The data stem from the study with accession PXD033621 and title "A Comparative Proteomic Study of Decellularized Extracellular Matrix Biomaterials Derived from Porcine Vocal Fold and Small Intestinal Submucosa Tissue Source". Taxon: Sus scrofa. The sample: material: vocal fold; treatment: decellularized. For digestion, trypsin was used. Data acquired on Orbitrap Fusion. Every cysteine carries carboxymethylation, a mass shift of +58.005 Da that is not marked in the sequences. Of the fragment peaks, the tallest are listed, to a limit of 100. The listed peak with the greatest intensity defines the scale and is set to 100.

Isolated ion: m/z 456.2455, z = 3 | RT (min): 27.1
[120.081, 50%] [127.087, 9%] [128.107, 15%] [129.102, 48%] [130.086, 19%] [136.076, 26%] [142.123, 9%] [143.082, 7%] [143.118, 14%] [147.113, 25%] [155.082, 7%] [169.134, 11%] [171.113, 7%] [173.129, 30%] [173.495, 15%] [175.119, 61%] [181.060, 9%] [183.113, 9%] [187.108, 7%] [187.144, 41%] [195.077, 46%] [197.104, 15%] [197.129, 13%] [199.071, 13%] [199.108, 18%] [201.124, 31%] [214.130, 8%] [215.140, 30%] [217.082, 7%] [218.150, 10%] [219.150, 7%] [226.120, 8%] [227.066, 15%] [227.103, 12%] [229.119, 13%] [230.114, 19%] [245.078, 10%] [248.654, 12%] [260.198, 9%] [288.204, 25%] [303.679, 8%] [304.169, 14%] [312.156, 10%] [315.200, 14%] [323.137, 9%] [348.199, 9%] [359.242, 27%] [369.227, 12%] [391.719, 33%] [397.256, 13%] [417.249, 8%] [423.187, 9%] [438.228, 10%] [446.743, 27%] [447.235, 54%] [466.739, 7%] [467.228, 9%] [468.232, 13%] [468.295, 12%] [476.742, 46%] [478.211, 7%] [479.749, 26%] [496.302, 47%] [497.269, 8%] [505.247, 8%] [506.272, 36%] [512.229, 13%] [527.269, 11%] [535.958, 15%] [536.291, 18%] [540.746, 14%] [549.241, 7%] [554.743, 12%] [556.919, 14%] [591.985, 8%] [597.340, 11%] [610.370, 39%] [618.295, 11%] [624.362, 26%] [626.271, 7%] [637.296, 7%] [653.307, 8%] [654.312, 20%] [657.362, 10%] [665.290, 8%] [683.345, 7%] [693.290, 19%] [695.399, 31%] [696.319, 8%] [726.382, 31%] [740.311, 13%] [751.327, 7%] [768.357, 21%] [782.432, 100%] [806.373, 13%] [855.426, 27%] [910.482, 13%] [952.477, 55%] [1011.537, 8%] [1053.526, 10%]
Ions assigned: 129.102: y1-H2O; 130.086: y1-NH3; 147.113: y1; 173.129: a2; 183.113: b2-H2O; 201.124: b2; 260.198: y2; 397.256: y3; 468.232: y8-NH3 2+; 468.295: y4; 476.742: y8 2+; 527.269: y9 2+; 597.340: y5; 726.382: y6; 855.426: y7; 952.477: y8; 1053.526: y9
Proposed peptide: VTLTPEEEAHLK
How sure: confident
Runners-up: none
Modifications: none
Elemental formula: C60H99N15O21
Monoisotopic mass: 1365.7140 Da
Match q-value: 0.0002